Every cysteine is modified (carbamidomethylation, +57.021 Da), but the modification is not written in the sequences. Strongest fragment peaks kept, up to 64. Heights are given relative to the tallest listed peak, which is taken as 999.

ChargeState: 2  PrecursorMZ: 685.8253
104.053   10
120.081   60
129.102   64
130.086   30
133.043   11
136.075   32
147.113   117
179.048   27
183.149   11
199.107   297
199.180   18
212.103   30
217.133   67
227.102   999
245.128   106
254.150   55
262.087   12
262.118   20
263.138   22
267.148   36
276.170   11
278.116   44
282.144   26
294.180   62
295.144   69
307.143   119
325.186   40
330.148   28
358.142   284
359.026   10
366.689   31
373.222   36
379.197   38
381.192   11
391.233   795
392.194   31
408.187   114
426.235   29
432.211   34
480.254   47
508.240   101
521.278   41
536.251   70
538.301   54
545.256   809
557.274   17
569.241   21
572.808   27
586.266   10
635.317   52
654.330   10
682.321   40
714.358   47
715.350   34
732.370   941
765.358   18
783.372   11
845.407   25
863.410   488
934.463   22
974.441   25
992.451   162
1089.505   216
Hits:
#1 [Gln->pyro-Glu]-QAVPEMPNLTCK | confident, 99%
Monoisotopic mass: 1369.6370 Da | Bond coverage: 9 of 11 | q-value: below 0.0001 | Protein: Uncharacterized protein (NEZAVI_LOCUS12840, A0A9P0HLX6) | Position in protein: 419-430
Peak labels:
- 104.053: M immonium
- 129.102: y1-H2O
- 130.086: y1-NH3
- 133.043: C(cam) immonium
- 147.113: y1
- 199.107: internal-PE-CO
- 212.103: internal-PN
- 227.102: internal-PE
- 254.150: a3
- 262.087: internal-TC
- 282.144: b3
- 307.143: y2
- 325.186: internal-PNL
- 358.142: internal-PEM
- 366.689: y6++
- 379.197: b4
- 408.187: y3
- 426.235: internal-PNLT
- 432.211: y7++
- 508.240: b5
- 521.278: y4
- 536.251: y9-H2O++
- 545.256: y9++
- 569.241: internal-PEMPN
- 586.266: internal-PNLTC
- 635.317: y5
- 682.321: internal-PEMPNL
- 714.358: y6-H2O
- 715.350: y6-NH3
- 732.370: y6
- 845.407: y7-H2O
- 863.410: y7
- 974.441: y8-H2O
- 992.451: y8
- 1089.505: y9

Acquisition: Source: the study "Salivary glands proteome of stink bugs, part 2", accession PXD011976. The sample material stems from Nezara viridula. The sample: material: salivary glands; sex and stage: mature female; extract: soluble protein extract, trypsin digest. Protease for the digest: trypsin. Acquisition was done on Q Exactive Plus.